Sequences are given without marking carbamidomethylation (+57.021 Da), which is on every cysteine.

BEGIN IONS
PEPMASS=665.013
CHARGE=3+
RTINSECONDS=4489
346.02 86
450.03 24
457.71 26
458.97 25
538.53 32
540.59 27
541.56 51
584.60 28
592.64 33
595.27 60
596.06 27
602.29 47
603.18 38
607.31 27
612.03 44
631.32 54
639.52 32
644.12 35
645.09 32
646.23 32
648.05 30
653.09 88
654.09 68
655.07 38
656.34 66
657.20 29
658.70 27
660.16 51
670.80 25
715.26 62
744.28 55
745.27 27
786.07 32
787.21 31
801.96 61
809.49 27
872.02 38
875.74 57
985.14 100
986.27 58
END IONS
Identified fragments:
450.03 → y8^2
592.64 → y11^2
602.29 → y5
639.52 → b11^2
653.09 → b5
670.80 → y12^2
715.26 → y6
744.28 → y13^2
801.96 → y14^2
809.49 → b14^2 or b6
875.74 → y15^2
Best hit: ENFDFRPGMIAINLDLK
P(correct): 99%
Other contenders: none
Modified residues: none; Formula: C90H141N23O26S; Matched intensity: 30%; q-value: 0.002; Measured neutral mass: 1992.017 Da

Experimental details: For digestion, trypsin was used. Which fragmentation method? CID. Fragments were measured at unit resolution, so match them within 0.5 m/z.